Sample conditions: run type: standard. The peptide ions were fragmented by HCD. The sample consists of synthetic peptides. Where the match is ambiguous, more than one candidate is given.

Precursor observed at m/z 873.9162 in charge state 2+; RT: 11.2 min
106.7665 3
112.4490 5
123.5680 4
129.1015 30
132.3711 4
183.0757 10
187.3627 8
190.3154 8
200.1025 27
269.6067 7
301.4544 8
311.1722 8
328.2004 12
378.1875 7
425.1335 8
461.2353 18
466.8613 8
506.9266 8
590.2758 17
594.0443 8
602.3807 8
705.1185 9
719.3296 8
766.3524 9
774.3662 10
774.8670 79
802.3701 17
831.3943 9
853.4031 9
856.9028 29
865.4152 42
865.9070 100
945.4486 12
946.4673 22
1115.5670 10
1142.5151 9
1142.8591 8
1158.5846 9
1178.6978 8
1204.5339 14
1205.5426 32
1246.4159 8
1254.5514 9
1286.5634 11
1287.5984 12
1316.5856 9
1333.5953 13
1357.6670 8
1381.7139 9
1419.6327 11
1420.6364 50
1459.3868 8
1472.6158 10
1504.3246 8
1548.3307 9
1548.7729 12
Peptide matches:
* AQKSQGSDNLQEGQEK: very likely, 90%
PTMs: none | Calculated monoisotopic mass: 1745.8180 Da | Mass error: -0.1 ppm | Share of listed intensity explained: 22% | Cleavages seen: 6 of 15 | Observed mass: 1745.818 Da
Assignments: y1-H2O (129.1015), b2-NH3 (183.0757), b2 (200.1025), b3-NH3 (311.1722), b3 (328.2004), y4 (461.2353), y5 (590.2758), y14^2 (774.3662), b8 (802.3701), y8 (945.4486), y11 (1204.5339), y13 (1419.6327)